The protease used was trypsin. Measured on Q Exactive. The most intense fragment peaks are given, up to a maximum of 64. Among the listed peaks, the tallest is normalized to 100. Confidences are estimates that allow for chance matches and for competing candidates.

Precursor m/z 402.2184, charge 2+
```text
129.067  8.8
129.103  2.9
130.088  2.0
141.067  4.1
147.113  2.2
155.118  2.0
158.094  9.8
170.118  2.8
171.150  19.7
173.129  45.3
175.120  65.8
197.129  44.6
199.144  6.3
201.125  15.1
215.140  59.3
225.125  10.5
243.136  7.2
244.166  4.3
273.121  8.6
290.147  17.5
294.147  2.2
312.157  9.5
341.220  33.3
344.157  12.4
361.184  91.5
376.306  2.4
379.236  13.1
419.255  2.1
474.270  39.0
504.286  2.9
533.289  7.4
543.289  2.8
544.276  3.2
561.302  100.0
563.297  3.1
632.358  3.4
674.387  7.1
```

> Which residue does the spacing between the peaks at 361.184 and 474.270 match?
Between the peaks lies a gap of 113.086, matching leucine or isoleucine (L/I), for which the residue mass is 113.084.

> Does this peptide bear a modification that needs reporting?
No, none to report.

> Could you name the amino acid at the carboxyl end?
Arginine, i.e. R.

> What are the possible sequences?
ELSLADR
Match probability: 99%
Not ruled out: -

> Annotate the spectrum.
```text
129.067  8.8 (unassigned)
129.103  2.9 (unassigned)
130.088  2.0 (unassigned)
141.067  4.1 (unassigned)
147.113  2.2 (unassigned)
155.118  2.0 (unassigned)
158.094  9.8 (y1-NH3)
170.118  2.8 (unassigned)
171.150  19.7 (unassigned)
173.129  45.3 (int. LS-CO)
175.120  65.8 (y1)
197.129  44.6 (unassigned)
199.144  6.3 (unassigned)
201.125  15.1 (int. LS)
215.140  59.3 (a2)
225.125  10.5 (b2-H2O)
243.136  7.2 (b2)
244.166  4.3 (unassigned)
273.121  8.6 (y2-NH3)
290.147  17.5 (y2)
294.147  2.2 (unassigned)
312.157  9.5 (b3-H2O)
341.220  33.3 (unassigned)
344.157  12.4 (y3-NH3)
361.184  91.5 (y3)
376.306  2.4 (unassigned)
379.236  13.1 (unassigned)
419.255  2.1 (unassigned)
474.270  39.0 (y4)
504.286  2.9 (unassigned)
533.289  7.4 (unassigned)
543.289  2.8 (y5-H2O)
544.276  3.2 (y5-NH3)
561.302  100.0 (y5)
563.297  3.1 (unassigned)
632.358  3.4 (unassigned)
674.387  7.1 (y6)
```

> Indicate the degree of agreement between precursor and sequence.
Computed m/z 402.2165, giving +4.7 ppm error.

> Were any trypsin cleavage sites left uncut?
Count: 0.

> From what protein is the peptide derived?
Aconitate hydratase 1 (ACO1, Q42560), residues 291 to 297; the same sequence is also encoded elsewhere (other genes: 4).